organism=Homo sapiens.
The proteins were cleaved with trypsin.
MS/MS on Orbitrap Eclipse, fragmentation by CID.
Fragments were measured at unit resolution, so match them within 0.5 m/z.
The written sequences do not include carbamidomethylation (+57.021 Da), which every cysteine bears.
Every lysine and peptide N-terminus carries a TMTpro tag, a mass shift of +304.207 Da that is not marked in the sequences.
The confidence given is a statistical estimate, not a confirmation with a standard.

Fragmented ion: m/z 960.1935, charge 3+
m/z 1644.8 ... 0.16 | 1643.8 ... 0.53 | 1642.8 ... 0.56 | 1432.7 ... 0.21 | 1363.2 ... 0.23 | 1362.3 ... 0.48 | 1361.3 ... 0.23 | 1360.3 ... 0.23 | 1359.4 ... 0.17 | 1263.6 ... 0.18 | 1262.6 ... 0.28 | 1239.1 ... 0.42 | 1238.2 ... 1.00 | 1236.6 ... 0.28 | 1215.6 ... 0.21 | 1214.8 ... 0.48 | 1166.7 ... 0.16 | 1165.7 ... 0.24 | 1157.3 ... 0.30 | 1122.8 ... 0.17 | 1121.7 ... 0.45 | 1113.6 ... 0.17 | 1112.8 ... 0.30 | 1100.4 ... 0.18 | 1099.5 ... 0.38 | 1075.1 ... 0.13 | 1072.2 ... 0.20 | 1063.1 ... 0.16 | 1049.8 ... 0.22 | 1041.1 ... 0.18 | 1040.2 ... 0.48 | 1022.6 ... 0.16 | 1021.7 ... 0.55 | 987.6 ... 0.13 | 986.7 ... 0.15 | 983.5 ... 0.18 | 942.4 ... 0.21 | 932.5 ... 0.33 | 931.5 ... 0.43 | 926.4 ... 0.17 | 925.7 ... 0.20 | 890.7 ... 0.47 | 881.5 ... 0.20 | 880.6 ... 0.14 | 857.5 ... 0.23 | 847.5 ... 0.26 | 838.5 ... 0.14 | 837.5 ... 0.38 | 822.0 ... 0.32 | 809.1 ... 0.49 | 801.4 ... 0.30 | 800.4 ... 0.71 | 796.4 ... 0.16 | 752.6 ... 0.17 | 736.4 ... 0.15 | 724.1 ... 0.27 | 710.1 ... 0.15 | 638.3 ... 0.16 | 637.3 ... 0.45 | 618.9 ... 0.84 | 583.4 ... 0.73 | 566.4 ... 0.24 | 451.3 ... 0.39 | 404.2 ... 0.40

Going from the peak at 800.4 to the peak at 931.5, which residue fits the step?
Measured gap 131.1 versus residue mass 131.0: a match to methionine (M).

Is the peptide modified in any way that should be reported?
None.

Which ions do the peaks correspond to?
y1 at 451.3, y2 at 566.4, y3 at 637.3, y4 at 736.4, y5 at 837.5, y7 at 1099.5, y8 at 1262.6, y10 at 1432.7, y12 at 1642.8, y12^2 at 822.0, y13^2 at 857.5, y14^2 at 926.4, y16^2 at 1040.2, y20^2 at 1238.2, b1 at 404.2, b5 at 800.4, b6 at 931.5, b8 at 1165.7, b8^2 at 583.4, b9 at 1236.6, b9^2 at 618.9, b11^2 at 724.1, b12^2 at 752.6, b13^2 at 809.1, b14^2 at 890.7, b16^2 at 1021.7, b17^2 at 1072.2, b18^2 at 1121.7, b19^2 at 1157.3, b20^2 at 1214.8, b14-H2O^2 at 881.5, b17-H2O^2 at 1063.1, b18-H2O^2 at 1112.8, y3 isotope at 638.3, b5 isotope at 801.4, y5 isotope at 838.5, y7 isotope at 1100.4, b8 isotope at 1166.7, y8 isotope at 1263.6, y12 isotope at 1643.8

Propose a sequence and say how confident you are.
VPLADMPHAPIGLYFDTVADK
Chance of being right: 0.99
Also possible: none found

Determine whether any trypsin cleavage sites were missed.
No missed sites.

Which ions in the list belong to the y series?
y1, y2, y3, y4, y5, y7, y8, y10, y12, y13, y14, y16 and y20.

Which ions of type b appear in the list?
b1, b5, b6, b8, b9, b11, b12, b13, b14, b16, b17, b18, b19 and b20.